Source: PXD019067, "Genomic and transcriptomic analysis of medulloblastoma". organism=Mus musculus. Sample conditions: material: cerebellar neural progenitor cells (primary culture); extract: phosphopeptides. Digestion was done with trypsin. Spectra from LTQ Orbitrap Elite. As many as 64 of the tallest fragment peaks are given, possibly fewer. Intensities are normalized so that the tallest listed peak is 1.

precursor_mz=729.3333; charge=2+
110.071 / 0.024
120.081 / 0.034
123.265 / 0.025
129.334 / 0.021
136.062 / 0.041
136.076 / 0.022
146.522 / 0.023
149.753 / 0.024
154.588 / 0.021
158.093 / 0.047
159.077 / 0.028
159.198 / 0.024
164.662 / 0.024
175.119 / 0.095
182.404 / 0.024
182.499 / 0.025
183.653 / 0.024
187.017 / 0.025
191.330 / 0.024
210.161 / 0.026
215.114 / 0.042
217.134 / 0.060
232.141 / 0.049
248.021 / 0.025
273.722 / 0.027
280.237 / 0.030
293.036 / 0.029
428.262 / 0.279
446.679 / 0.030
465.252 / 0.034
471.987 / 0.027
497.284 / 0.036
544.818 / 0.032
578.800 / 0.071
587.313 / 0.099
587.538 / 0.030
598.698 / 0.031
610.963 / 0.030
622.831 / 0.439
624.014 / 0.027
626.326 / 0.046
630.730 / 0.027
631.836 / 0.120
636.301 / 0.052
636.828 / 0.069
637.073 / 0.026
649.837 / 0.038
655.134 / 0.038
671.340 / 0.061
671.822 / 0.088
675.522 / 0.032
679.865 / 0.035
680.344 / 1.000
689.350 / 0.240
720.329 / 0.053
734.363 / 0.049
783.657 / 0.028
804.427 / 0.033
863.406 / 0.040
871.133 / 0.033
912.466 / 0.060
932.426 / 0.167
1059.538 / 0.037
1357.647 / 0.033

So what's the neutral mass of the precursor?
The neutral mass is 1456.652 Da, from (m/z − 1.00728) × 2.

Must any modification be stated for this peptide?
Yes - phosphorylation on S8.

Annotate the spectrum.
175.119 is y1 | 232.141 is y2 | 428.262 is y4 | 636.301 is y10²⁺ | 671.822 is y11²⁺ | 734.363 is b6 | 863.406 is b7 | 158.093 is y1-NH3 | 215.114 is y2-NH3 | 497.284 is y5-H3PO4 | 626.326 is y6-H3PO4 | 465.252 is y8-H3PO4²⁺ | 587.313 is y10-H3PO4²⁺ | 622.831 is y11-H3PO4²⁺ | 932.426 is b8-H3PO4 | 159.077 is a2 | 680.344 is precursor-H3PO4²⁺ | 720.329 is precursor-H2O²⁺ | 120.081 is F immonium

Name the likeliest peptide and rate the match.
DAPFFRES[Phospho]PVGR (firm)

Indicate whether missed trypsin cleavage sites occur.
Yes: after R6 (1 in all).

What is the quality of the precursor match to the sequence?
The error is +1.4 ppm relative to the theoretical m/z of 729.3323.